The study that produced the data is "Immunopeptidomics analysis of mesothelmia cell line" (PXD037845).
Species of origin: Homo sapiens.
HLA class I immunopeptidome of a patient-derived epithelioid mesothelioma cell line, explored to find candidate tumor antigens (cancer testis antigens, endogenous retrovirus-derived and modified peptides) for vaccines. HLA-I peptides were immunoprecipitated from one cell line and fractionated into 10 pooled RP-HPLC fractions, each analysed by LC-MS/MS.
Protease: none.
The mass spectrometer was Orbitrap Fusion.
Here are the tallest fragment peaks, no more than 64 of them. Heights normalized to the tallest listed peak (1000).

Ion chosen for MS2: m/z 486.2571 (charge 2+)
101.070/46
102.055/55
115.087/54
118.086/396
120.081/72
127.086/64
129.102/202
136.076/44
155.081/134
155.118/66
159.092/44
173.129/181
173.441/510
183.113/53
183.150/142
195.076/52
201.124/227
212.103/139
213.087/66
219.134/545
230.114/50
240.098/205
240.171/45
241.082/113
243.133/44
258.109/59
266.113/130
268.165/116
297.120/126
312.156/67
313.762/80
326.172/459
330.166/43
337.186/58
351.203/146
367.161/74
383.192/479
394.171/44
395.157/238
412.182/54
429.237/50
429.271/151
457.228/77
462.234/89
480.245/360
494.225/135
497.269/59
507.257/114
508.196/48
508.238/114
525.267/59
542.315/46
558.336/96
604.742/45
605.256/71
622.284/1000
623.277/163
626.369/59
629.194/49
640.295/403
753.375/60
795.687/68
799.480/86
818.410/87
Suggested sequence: QEGPLDLTV, probability 99%
PTMs: none | Elemental formula: C42H70N10O16 | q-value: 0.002 | Protein: Ligand-dependent nuclear receptor corepressor-like protein (LCORL, Q8N3X6)
Assignments: a1 at 101.070; immonium E at 102.055; y1 at 118.086; internal GP-CO at 127.086; internal GP at 155.081; y2-H2O at 201.124; y2 at 219.134; a2 at 230.114; b2-H2O at 240.098; b2-NH3 at 241.082; b2 at 258.109; internal GPL at 268.165; b3-H2O at 297.120; internal DLT-H2O at 312.156; internal PLD at 326.172; internal DLT at 330.166; internal GPLD at 383.192; b4-H2O at 394.171; b4-NH3 at 395.157; b4 at 412.182; y4-H2O at 429.237; a5 at 497.269; b5-H2O at 507.257; b5-NH3 at 508.238; b5 at 525.267; y5-H2O at 542.315; b6-H2O at 622.284; b6 at 640.295; b7 at 753.375